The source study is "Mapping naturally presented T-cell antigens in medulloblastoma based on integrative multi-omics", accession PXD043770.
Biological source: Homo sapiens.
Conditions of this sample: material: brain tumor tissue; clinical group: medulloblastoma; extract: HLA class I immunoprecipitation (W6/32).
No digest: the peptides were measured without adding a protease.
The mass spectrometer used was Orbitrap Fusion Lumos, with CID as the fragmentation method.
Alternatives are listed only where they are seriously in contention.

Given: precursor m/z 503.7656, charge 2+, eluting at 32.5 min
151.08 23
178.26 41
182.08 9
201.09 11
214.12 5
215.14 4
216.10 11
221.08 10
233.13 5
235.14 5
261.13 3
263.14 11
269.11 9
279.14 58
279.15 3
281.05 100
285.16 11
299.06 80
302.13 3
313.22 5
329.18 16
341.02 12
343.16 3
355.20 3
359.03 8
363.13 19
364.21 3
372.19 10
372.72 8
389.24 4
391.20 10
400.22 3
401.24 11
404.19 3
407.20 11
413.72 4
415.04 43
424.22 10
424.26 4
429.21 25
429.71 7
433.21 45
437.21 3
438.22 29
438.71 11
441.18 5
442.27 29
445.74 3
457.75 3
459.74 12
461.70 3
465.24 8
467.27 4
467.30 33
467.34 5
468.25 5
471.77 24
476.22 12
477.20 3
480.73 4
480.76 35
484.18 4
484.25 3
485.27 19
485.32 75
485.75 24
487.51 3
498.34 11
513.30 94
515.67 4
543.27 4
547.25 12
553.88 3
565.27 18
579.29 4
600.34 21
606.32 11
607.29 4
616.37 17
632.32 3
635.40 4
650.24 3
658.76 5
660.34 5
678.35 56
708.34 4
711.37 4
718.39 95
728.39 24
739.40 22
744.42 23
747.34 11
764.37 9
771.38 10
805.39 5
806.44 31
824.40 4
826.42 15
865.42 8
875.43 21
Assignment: AEKIASQM(ox)I
Confidence in the match: firm
PTMs: oxidation on M8
Elemental formula: C42H75N11O15S
Theoretical neutral mass: 1005.5165 Da
Error: +0.2 ppm
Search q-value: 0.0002
Neutral mass: 1005.517 Da
Order not shown by the fragments: none
Ion assignments: b2 201.09 | y2-CH4SO 215.14 | y2-H2O 261.13 | y2 279.14 | int KIA 313.22 | b3 329.18 | int SQM(ox) 363.13 | int IASQ 400.22 | y3 407.20 | b4-H2O 424.26 | b8-H2O^2+ 429.21 | b8-NH3^2+ 429.71 | b8^2+ 438.22 | b4 442.27 | y8-NH3^2+ 459.74 | y8^2+ 468.25 | prec-CH4SO^2+ 471.77 | y4-H2O 476.22 | y4-NH3 477.20 | b5 513.30 | y5-H2O 547.25 | y5 565.27 | b6 600.34 | y6-H2O 660.34 | y6 678.35 | b7 728.39 | y7 806.44 | b8 875.43
Looks chimeric with: AAM(ox)PRPVSY, 2+, precursor 504.25. Ions: y1 182.08 | y2 269.11 | y4 465.24 | b5 543.27 | y6 718.39 | b7 739.40 | b8 826.42 | y7 865.42